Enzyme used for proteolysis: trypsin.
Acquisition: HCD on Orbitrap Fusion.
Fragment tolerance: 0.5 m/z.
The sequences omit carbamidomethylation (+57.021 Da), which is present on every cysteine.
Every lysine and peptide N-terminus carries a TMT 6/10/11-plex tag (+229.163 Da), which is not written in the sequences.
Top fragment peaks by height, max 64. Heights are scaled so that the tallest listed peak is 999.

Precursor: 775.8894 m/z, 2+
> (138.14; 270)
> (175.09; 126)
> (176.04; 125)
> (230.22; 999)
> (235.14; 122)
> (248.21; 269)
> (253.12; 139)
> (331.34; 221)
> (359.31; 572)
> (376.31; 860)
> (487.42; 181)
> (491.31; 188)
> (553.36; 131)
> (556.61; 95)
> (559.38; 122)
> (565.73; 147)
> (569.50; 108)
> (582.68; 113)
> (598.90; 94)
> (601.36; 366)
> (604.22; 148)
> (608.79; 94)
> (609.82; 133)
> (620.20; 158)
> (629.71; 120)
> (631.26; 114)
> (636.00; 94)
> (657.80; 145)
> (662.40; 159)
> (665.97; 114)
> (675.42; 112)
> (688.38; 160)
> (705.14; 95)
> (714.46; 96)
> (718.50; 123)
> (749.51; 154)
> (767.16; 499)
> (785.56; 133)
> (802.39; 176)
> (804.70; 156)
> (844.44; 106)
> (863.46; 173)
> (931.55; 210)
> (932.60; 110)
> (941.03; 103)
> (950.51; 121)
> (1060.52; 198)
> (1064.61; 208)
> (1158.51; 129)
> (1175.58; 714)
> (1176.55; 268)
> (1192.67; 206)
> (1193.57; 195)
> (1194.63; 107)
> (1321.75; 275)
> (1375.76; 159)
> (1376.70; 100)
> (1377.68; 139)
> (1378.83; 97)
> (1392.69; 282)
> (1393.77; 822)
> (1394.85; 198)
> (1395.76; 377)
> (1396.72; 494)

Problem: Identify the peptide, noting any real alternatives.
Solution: EQNSNEEDK
Certainty: 0.99

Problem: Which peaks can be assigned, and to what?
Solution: a1 = 331.34; b1 = 359.31; y1 = 376.31; b2 = 487.42; y2 = 491.31; b3 = 601.36; b4 = 688.38; y4 = 749.51; p-18^2 = 767.16; b5 = 802.39; y5 = 863.46; b6 = 931.55; b6 isotope = 932.60; y6 = 950.51; b7 = 1060.52; y7 = 1064.61; b8-17 = 1158.51; b8 = 1175.58; b8 isotope = 1176.55; y8 = 1192.67; y8 isotope = 1193.57

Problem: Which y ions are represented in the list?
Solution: y1, y2, y4, y5, y6, y7 and y8.

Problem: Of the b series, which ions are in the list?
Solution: b1, b2, b3, b4, b5, b6, b7 and b8.

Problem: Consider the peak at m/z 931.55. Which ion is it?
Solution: m/z 931.55 is labelled b6, which refers to the first 6 residues (EQNSNE), charge 1+.